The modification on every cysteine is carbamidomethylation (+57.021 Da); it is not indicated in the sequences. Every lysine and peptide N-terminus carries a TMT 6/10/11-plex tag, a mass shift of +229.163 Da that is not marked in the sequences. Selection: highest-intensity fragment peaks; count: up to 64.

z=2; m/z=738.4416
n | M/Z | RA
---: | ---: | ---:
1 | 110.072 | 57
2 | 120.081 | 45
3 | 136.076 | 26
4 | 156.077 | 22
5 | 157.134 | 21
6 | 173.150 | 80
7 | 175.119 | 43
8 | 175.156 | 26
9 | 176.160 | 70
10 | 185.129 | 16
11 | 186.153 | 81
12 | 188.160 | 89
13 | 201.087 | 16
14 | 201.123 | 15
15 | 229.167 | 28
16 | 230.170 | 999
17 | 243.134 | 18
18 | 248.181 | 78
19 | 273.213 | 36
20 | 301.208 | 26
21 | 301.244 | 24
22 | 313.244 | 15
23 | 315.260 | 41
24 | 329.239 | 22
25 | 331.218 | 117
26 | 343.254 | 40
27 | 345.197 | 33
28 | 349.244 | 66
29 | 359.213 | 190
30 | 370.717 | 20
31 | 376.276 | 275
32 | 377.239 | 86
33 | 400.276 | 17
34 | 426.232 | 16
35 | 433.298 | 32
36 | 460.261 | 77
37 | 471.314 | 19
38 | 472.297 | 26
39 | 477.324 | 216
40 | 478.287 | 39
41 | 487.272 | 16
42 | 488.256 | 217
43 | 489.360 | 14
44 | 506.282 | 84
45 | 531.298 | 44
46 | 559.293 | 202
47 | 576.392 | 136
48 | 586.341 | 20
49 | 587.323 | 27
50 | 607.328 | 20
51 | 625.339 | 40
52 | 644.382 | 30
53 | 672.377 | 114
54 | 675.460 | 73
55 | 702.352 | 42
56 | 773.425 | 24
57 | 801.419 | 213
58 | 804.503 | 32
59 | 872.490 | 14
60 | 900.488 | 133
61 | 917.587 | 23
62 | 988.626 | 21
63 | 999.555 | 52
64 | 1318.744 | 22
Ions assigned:
  230.170 tag ion
  315.260 a1
  343.254 b1
  376.276 y1
  472.297 b2
  477.324 y2
  576.392 y3
  587.323 b3
  675.460 y4
  702.352 b4
  773.425 a5
  801.419 b5
  872.490 a6
  900.488 b6
  999.555 b7
Best candidate: IEDDVVVTK
How sure: 99%
Close rivals: none
Molecular formula: C60[13C]8H116N12[15N]2O21 | Calculated mass: 1474.8649 Da | Mass error: +2.6 ppm | Matched intensity: 48% | Bond coverage: 8 of 8 | Observed mass: 1474.869 Da | Residues the ladder does not order: none

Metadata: The enzyme used for digestion was trypsin. Acquisition: HCD on Q Exactive HF.